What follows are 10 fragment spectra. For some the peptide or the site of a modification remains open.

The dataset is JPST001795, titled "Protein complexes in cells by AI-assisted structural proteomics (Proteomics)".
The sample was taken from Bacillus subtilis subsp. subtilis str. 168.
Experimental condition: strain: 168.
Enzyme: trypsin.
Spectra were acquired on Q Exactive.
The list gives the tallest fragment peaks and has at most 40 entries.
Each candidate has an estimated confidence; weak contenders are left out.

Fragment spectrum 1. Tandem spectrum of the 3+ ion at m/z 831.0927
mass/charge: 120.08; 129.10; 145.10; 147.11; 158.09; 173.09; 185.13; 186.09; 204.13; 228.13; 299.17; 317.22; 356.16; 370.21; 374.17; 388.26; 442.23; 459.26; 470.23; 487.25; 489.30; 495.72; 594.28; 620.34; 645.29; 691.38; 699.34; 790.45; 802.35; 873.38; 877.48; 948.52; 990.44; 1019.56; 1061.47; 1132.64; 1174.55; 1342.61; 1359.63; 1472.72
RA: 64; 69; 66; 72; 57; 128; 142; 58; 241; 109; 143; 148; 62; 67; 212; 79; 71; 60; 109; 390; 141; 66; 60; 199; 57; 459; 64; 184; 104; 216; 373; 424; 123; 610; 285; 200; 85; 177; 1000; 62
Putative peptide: ATSNIC[+71.0371]SNQALNALAASVAMTALGK (90%)
Organism: Bacillus subtilis
Annotated peaks: b_13 (1359.63), y_11 (1019.56), y_7 (691.38), y_10 (948.52), b_5 (487.25), y_9 (877.48), b_10 (1061.47), y_2 (204.13), b_4 (374.17), y_12 (1132.64), y_6 (620.34), y_8 (790.45), b_13-NH3 (1342.61), y_3 (317.22), internal ALN (299.17), internal AL (185.13), y_5 (489.30), b_2 (173.09), b_9 (990.44), internal NI (228.13), b_5-NH3 (470.23), b_11 (1174.55), y_4 (388.26), y_1 (147.11), y_1-H2O (129.10), internal ALNA (370.21), a_2 (145.10), b_14 (1472.72), b_4-H2O (356.16), a_5 (459.26), internal NA (186.09), internal NA-CO (158.09)

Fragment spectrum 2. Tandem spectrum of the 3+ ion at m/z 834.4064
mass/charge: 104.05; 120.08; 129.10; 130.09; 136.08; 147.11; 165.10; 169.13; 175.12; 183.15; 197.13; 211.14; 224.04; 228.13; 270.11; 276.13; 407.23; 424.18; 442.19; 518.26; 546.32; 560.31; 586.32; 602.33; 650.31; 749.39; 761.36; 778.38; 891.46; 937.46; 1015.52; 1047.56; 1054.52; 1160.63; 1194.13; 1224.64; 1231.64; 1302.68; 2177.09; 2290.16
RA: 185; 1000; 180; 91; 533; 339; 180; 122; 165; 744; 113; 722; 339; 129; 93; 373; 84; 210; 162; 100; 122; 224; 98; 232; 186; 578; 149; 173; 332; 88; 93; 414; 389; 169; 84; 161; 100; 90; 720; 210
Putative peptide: ESATALNPSMFQGLYLQDQM(ox)LK (90%)
Mods: oxidation on M20; Calculated mass: 2500.1978 Da; Backbone bonds with an ion: 7 of 21; Organism: Bacillus subtilis
Annotated peaks: immonium F (120.08), immonium Y (136.08), y_8 (1054.52), y_1 (147.11), y_7 (891.46), y_5 (650.31), immonium M (104.05), y_1-H2O (129.10), y_6 (778.38), y_10-CH4SO (1160.63), b_5-H2O (442.19), y_10 (1224.64), y_6-NH3 (761.36), y_4-NH3 (518.26), y_5-CH4SO (586.32), b_3-H2O (270.11), y_1-NH3 (130.09), y_3 (407.23)

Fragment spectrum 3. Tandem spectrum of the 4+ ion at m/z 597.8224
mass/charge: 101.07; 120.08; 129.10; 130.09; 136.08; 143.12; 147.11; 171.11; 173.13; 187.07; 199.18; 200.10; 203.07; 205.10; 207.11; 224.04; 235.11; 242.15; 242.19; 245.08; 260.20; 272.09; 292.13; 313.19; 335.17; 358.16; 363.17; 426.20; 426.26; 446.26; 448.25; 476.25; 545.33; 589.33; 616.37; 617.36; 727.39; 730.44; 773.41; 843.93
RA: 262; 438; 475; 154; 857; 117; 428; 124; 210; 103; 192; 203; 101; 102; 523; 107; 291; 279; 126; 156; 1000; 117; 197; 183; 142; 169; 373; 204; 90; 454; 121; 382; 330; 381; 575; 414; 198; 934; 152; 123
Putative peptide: YAGAIIIADEIKEDAAQAVADLK (99%)
Mods: none; Calculated mass: 2387.2584 Da; Backbone bonds with an ion: 11 of 22; Organism: Bacillus subtilis
Annotated peaks: y_2 (260.20), immonium Y (136.08), y_6 (616.37), a_2 (207.11), y_1-H2O (129.10), y_4 (446.26), y_1 (147.11), b_5 (476.25), b_6 (589.33), b_4 (363.17), y_5 (545.33), b_2 (235.11), internal GAI (242.15), immonium Q (101.07), internal AQ (200.10), b_3 (292.13), internal AGAI (313.19), internal DEI (358.16), internal DE (245.08), y_1-NH3 (130.09), a_4 (335.17), y_2-H2O (242.19), internal AV (171.11), y_16^2 (843.93), internal AV-CO (143.12), internal AD (187.07)

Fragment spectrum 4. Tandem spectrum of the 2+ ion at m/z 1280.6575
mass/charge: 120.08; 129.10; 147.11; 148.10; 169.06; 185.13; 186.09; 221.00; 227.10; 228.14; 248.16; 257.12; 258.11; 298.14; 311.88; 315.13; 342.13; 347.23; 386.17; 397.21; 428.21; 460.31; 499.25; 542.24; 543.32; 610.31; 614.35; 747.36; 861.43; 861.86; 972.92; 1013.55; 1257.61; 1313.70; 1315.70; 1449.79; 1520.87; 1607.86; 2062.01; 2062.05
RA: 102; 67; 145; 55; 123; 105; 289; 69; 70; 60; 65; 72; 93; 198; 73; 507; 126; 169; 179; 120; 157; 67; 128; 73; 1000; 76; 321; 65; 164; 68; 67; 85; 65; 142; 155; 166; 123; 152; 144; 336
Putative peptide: GQEIAPEDLSASFQNSVIDVLVTK (90%)
Mods: none; Calculated mass: 2559.3068 Da; Backbone bonds with an ion: 10 of 23; Organism: Bacillus subtilis
Annotated peaks: b_3 (315.13), y_19 (2062.05), b_2 (186.09), internal APE (298.14), y_3 (347.23), y_13 (1449.79), b_4 (428.21), y_15 (1607.86), y_1 (147.11), b_5 (499.25), internal PED (342.13), b_2-NH3 (169.06), immonium F (120.08), internal PEDLS (542.24), y_1-H2O (129.10), y_4 (460.31), y_2 (248.16)

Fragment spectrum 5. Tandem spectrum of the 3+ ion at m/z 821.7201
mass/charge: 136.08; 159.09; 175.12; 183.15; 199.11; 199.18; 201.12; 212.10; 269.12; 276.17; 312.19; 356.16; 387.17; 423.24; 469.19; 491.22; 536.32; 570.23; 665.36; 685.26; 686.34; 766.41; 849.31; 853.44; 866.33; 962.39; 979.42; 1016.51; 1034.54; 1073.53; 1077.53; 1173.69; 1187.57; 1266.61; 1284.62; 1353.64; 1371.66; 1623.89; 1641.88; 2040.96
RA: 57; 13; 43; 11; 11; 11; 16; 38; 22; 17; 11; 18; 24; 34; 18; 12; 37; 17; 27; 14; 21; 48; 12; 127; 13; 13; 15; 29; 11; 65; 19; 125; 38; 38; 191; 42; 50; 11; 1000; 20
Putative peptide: EASNWDYLISPNGYSTEIFTR (99%)
Mods: none; Calculated mass: 2462.1390 Da; Backbone bonds with an ion: 14 of 20; Organism: Bacillus subtilis
Annotated peaks: y_11 (1284.62), y_7 (853.44), y_9 (1073.53), immonium Y (136.08), y_12 (1371.66), y_6 (766.41), y_1 (175.12), y_12-H2O (1353.64), y_10 (1187.57), internal PN (212.10), y_11-H2O (1266.61), y_4 (536.32), y_3 (423.24), y_8 (1016.51), y_5 (665.36), internal PNG (269.12), y_12^2 (686.34), internal SPNG (356.16), y_2 (276.17), b_5-H2O (570.23), internal IS (201.12), b_8 (979.42), b_6-H2O (685.26), immonium W (159.09), b_8-NH3 (962.39), b_7 (866.33), b_7-NH3 (849.31)

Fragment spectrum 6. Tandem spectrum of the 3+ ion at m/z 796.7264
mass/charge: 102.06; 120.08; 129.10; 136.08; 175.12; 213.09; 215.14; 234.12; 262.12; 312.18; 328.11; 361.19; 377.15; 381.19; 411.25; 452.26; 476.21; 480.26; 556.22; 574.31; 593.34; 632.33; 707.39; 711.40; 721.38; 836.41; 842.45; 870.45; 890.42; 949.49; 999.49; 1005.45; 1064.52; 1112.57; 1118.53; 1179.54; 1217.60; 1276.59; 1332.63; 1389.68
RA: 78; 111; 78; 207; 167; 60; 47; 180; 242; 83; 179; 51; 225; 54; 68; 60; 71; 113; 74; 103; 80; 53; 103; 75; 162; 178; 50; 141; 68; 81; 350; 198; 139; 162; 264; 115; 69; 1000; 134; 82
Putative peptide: GVSHVINYELPDDLDFYVHR (99%)
Mods: none; Calculated mass: 2387.1546 Da; Backbone bonds with an ion: 16 of 19; Organism: Bacillus subtilis
Annotated peaks: y_10 (1276.59), b_9 (999.49), immonium Y (136.08), internal PDD (328.11), y_6 (836.41), y_1 (175.12), b_10 (1112.57), y_5 (721.38), b_8 (870.45), y_8 (1064.52), y_9 (1179.54), b_5 (480.26), immonium F (120.08), y_4 (574.31), b_7 (707.39), y_2 (312.18), y_11 (1389.68), y_7 (949.49), b_6 (593.34), a_2 (129.10), immonium E (102.06), internal PDDLD (556.22), y_3 (411.25), internal PD (213.09), a_5 (452.26), b_4 (381.19), a_8 (842.45)

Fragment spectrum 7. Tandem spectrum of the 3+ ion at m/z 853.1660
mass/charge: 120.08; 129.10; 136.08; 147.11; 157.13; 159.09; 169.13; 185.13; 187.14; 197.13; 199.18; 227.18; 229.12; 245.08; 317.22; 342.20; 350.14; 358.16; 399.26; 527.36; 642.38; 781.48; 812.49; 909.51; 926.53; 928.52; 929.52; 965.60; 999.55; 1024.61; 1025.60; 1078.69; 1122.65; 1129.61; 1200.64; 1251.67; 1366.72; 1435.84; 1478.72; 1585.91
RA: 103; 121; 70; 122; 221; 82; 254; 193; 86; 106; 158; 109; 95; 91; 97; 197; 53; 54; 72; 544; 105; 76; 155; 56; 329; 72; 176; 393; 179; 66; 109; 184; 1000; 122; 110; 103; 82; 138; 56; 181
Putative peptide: AILTKPDLLILDEPVNGLDPLGIK (99%)
Mods: none; Calculated mass: 2556.4778 Da; Backbone bonds with an ion: 13 of 23; Organism: Bacillus subtilis
Annotated peaks: y_11 (1122.65), b_5 (527.36), b_9 (965.60), y_9 (926.53), internal PV-CO (169.13), a_2 (157.13), internal DLL (342.20), b_2 (185.13), b_10 (1078.69), internal IL-CO (199.18), y_8 (812.49), b_13 (1435.84), y_1 (147.11), y_1-H2O (129.10), internal IL (227.18), y_10 (1025.60), internal PV (197.13), y_6 (642.38), y_3 (317.22), internal DL (229.12), internal DE (245.08), y_13 (1366.72), b_4 (399.26), y_9-NH3 (909.51), internal LDE (358.16)

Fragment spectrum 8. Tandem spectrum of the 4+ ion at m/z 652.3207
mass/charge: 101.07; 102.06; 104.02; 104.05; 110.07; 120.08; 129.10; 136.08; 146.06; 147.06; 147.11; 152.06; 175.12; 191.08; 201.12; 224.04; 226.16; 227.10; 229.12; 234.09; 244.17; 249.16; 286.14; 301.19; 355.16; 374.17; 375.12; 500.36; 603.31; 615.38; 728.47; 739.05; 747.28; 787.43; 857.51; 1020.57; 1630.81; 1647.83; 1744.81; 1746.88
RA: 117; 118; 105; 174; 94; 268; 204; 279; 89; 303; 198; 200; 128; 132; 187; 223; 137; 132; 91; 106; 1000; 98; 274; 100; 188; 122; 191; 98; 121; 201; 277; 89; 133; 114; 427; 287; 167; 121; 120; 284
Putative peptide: MSC[+71.0371]PEQIVQLMHMHLDGDILPK (60%)
Annotated peaks: y_2 (244.17), y_15 (1746.88), internal LDG (286.14), y_1-H2O (129.10), y_1 (147.11), b_3-H2O (375.12), internal PEQ (355.16), immonium M (104.05), y_14-NH3 (1630.81), y_2-H2O (226.16), b_6 (747.28), a_2 (191.08), y_14 (1647.83), immonium E (102.06), immonium Q (101.07), immonium H (110.07)

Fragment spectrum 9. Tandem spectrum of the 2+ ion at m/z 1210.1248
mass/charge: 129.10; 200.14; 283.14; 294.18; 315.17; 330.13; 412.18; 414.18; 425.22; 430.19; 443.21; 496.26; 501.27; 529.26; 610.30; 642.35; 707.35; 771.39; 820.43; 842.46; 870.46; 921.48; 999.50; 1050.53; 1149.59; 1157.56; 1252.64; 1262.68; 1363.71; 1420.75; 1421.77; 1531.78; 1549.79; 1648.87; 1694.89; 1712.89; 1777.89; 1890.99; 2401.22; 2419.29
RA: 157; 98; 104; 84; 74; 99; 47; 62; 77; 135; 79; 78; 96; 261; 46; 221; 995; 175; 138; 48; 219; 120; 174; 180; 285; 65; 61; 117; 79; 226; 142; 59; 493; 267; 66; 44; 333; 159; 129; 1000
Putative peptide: AKDDVIEVEGTIVETLPNAMFK (99%)
Mods: none; Calculated mass: 2418.2352 Da; Backbone bonds with an ion: 19 of 21; Organism: Bacillus subtilis
Annotated peaks: y_6 (707.35), y_14 (1549.79), y_16 (1777.89), y_10 (1149.59), y_15 (1648.87), b_5 (529.26), y_13 (1420.75), b_6 (642.35), b_8 (870.46), y_9 (1050.53), b_7 (771.39), b_9 (999.50), y_17 (1890.99), y_1-H2O (129.10), y_7 (820.43), b_4 (430.19), y_8 (921.48), y_11 (1262.68), internal PNA (283.14), internal DDV (330.13), b_2 (200.14), a_5 (501.27), y_2 (294.18), internal DDVI (443.21), y_12 (1363.71), y_4 (496.26), y_3 (425.22), b_3 (315.17), b_16-H2O (1694.89), b_11 (1157.56), internal PNAM (414.18), b_12-H2O (1252.64), y_14-H2O (1531.78), a_8 (842.46), b_4-H2O (412.18), y_5 (610.30), b_16 (1712.89)

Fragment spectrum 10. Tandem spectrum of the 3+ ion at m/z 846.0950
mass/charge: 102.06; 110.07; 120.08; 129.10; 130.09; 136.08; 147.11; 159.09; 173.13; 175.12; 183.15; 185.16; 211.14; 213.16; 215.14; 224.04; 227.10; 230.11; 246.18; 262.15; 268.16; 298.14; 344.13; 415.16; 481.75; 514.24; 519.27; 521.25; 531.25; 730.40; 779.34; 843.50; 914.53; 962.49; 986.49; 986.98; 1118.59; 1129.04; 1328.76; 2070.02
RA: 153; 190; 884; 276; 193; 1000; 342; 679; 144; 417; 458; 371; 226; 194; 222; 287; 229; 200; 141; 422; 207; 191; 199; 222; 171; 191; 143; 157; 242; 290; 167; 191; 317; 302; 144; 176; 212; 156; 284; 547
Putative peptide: QTMAVISDM(ox)SQPLGFAIGNALEVK (90%)
Mods: oxidation on M9; Calculated mass: 2535.2713 Da; Backbone bonds with an ion: 8 of 23; Organism: Bacillus subtilis
Annotated peaks: immonium F (120.08), y_1 (147.11), y_9 (914.53), y_7 (730.40), y_13 (1328.76), y_1-H2O (129.10), b_5 (531.25), b_4-NH3 (415.16), internal PLG (268.16), b_2 (230.11), b_3-NH3 (344.13), y_1-NH3 (130.09), b_5-NH3 (514.24), y_8 (843.50), immonium E (102.06), y_2 (246.18)